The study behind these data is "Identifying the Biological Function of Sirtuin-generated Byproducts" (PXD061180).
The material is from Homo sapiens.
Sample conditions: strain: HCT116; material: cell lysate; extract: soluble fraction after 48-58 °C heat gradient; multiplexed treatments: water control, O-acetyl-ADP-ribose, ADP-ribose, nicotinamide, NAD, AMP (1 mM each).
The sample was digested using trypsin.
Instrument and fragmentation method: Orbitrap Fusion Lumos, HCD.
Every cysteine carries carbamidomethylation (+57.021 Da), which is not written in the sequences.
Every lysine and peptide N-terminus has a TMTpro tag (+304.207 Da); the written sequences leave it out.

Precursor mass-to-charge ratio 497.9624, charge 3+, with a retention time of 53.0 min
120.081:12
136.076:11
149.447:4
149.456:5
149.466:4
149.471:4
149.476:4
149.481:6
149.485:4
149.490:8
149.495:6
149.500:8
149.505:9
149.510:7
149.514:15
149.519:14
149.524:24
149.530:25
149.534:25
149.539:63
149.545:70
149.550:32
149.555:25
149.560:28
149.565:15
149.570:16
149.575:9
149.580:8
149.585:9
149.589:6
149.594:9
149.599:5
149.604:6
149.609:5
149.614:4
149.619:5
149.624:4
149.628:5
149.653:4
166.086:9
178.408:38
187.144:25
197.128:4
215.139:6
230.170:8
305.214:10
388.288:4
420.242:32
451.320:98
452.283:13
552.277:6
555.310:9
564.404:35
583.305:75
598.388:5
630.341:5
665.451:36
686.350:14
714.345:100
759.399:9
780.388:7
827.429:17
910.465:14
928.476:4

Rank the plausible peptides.
DYMITLK
Estimated confidence: 0.99

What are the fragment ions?
y1 451.320
y2 564.404
y3 665.451
b1 420.242
b2 583.305
b3 714.345
b4 827.429
b5 928.476
b5-H2O 910.465
a2 555.310
a3 686.350
int. IT-CO 187.144
int. IT-H2O 197.128
int. IT 215.139
Imm-Y 136.076
tag ion 305.214

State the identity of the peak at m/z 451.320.
At m/z 451.320 the ion is y1, which denotes the last residue (K), charge 1+.

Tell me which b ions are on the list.
b1, b2, b3, b4 and b5.